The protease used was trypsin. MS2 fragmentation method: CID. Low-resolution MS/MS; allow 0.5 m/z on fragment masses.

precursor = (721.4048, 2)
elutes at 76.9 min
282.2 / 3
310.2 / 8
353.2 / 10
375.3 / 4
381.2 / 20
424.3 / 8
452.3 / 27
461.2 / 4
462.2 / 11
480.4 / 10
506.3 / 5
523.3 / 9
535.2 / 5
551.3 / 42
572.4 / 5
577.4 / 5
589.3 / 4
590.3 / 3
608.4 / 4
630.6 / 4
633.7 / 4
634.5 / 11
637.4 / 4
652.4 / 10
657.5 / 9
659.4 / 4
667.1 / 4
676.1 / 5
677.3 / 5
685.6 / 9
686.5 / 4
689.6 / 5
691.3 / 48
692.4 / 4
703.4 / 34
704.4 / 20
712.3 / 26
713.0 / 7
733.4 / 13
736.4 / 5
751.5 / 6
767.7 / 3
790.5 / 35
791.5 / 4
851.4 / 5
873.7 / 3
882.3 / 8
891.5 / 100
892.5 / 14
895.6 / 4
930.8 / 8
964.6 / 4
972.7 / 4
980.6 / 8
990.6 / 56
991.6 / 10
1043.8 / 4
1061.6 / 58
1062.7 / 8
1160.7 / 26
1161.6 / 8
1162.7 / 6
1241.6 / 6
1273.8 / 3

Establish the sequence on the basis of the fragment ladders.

In neutral form, the 2+ precursor at m/z 721.4048 has a mass of 1440.795 Da.

The y ladder begins at 19.018 (water plus a proton) and is read from the C-terminus:
y ion 375.3: +356.3 = an unread stretch
y ion 462.2: +86.9 = S
y ion 577.4: +115.2 = D
y ion 691.3: +113.9 = N
y ion 790.5: +99.2 = V
y ion 891.5: +101.0 = T
y ion 990.6: +99.1 = V
y ion 1061.6: +71.0 = A
y ion 1160.7: +99.1 = V
y ion 1273.8: +113.1 = L/I
From the final y ion to the whole peptide (MH+): 168.0 = a gap that fits A + P (order open)

b ions read from the N-terminal end; the starting point is a proton (1.007):
b ion 282.2: +281.2 = an unread stretch
b ion 381.2: +99.0 = V
b ion 452.3: +71.1 = A
b ion 551.3: +99.0 = V
b ion 652.4: +101.1 = T
b ion 751.5: +99.1 = V
b ion 980.6: +229.1 = a gap that fits D + N, or K/Q + T (order open)

Reading, N- to C-terminus: (168.0 Da)LVAVTVNDS(356.3 Da) (unresolved stretches are given as masses). L stands for leucine or isoleucine, which have the same mass.

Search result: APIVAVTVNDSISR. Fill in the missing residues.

- AP: calculated 168.090, observed 168.0
- ISR: calculated 356.217, observed 356.3
Whole peptide: calculated 1440.794 Da, measured 1440.795.

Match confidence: confident, 99%
Ion assignments: 375.3 -> y3, 462.2 -> y4, 577.4 -> y5, 691.3 -> y6, 790.5 -> y7, 891.5 -> y8, 990.6 -> y9, 1061.6 -> y10, 1160.7 -> y11, 1273.8 -> y12, 637.4 -> y12^2+, 282.2 -> b3, 381.2 -> b4, 452.3 -> b5, 551.3 -> b6, 652.4 -> b7, 751.5 -> b8, 980.6 -> b10, 634.5 -> b7-H2O, 733.4 -> b8-H2O, 353.2 -> a4, 424.3 -> a5, 523.3 -> a6, 712.3 -> precursor-H2O^2+, 692.4 -> y6 isotope, 791.5 -> y7 isotope, 892.5 -> y8 isotope, 991.6 -> y9 isotope, 1062.7 -> y10 isotope, 1161.6 -> y11 isotope